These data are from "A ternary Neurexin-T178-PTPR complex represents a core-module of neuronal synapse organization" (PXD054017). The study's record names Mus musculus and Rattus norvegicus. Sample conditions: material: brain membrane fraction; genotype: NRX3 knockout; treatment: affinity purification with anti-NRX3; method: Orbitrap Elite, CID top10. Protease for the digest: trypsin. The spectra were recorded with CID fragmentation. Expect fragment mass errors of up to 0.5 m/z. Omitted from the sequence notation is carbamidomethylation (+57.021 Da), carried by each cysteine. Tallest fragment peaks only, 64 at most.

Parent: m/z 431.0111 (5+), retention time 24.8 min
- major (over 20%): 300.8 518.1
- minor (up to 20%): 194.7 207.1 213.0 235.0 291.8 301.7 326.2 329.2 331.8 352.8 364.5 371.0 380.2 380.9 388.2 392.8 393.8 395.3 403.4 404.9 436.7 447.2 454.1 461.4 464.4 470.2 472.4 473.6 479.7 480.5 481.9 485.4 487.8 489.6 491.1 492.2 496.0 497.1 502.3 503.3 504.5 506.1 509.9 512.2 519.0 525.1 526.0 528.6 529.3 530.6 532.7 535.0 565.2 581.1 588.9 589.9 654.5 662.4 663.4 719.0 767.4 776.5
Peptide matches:
  MRPYHVHQEEEDPDIKK (prob. 99%)
Modifications: none | Elemental formula: C93H143N27O30S | Mass error: -1.1 ppm | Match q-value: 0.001 | From protein: Ras-specific guanine nucleotide-releasing factor 2 (Rasgrf2, P70392) | Location: 192-208 | Taxon: Mus musculus | Precursor neutral mass: 2150.019 Da
Marked peaks:
| m/z | ion |
|---|---|
| 300.8 | y5^2 |
| 388.2 | y3 |
| 503.3 | y4 |
| 504.5 | y4+i |
| 518.1 | b12^3 |
| 589.9 | b9^2 or y14^3 |
| 654.5 | b10^2 |
| 719.0 | b11^2 |
| 776.5 | b12^2 |